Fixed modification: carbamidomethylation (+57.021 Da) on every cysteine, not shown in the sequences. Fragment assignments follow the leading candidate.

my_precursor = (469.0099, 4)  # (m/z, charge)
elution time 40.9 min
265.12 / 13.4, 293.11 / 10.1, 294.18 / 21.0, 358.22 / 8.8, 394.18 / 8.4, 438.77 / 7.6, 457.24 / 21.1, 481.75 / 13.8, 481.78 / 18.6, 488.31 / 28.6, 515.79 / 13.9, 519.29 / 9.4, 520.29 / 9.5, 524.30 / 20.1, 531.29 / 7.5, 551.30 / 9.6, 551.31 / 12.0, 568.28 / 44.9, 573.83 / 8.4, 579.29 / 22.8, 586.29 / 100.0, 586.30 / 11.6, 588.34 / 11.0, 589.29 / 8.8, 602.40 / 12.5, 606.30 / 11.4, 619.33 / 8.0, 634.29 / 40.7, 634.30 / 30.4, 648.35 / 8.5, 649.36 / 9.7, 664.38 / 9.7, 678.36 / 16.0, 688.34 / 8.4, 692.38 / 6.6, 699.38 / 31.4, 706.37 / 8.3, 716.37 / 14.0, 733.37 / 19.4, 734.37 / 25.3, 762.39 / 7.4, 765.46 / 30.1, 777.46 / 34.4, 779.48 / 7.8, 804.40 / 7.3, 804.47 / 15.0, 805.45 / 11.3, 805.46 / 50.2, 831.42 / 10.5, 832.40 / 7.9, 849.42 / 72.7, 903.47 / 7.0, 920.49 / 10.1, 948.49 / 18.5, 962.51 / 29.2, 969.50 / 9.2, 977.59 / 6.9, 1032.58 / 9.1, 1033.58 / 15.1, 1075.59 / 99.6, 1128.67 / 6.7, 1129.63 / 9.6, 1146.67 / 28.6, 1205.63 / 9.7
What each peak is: 294.18 y2 | 457.24 y3 | 586.29 y4 | 699.38 y5 | 969.50 y8 | 1205.63 y10 | 716.37 y12++ | 805.46 b7 | 1075.59 b10 | 568.28 y4-H2O | 777.46 a7 | 634.29 int(PEHVGN)
Peptide: ILSKPEHVGNVLEYFK [99%]
Mods: none
Calculated mass: 1872.0145 Da
Mass error: -2.2 ppm
Explained intensity: 39%
Backbone bonds with an ion: 9 of 15
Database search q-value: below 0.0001
Measured neutral mass: 1872.010 Da
Residues whose order the peaks leave open: I1-K4, P5-E6, G9-N10, F15-K16

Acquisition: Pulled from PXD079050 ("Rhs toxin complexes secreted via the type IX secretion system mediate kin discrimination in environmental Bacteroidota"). In terms of species, the sample is from Chryseobacterium nematophagum. Conditions of this sample: material: culture supernatant (secreted proteins); genotype: wild type; time: overnight culture; extract: TCA precipitation. Digestion of the proteins employed trypsin. MS/MS acquired on timsTOF HT.